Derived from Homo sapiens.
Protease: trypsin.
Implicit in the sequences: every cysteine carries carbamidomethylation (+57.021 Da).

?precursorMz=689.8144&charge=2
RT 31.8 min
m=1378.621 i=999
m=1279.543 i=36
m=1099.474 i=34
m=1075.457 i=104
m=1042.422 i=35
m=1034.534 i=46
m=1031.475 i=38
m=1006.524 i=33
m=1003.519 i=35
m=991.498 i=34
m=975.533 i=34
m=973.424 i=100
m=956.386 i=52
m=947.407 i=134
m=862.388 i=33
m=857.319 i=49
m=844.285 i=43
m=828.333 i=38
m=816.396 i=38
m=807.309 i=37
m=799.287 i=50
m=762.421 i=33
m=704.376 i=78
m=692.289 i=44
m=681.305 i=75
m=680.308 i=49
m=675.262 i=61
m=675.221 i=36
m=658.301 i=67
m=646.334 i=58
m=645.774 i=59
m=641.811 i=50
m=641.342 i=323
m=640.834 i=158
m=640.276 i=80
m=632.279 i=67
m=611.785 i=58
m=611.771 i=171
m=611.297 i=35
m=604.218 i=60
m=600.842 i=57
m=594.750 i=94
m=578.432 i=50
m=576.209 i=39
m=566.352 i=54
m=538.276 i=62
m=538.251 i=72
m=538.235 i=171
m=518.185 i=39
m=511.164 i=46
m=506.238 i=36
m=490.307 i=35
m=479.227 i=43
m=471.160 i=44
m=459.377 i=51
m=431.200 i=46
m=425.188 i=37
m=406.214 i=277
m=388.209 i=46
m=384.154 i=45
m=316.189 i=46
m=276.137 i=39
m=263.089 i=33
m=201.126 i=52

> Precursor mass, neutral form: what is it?
By the relation M = (m/z − 1.00728) × 2, M is 1377.614 Da.

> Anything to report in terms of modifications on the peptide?
Yes - phosphorylation on Y5.

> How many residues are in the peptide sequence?
Its length is 11 residues.

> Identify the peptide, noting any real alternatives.
VGFQY(+79.97)QGIMQK
ID confidence: 0.99

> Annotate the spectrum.
406.214 [y3] | 538.235 [y8^2] | 611.771 [y9^2] | 640.276 [y10^2] | 640.834 [precursor-H3PO4^2] | 675.262 [b5] | 681.305 [precursor-NH3^2] | 704.376 [y6] | 947.407 [y7] | 956.386 [b8-NH3] | 973.424 [b8] | 1075.457 [y8] | 1279.543 [y10] | 1378.621 [precursor]

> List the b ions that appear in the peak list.
b5 and b8.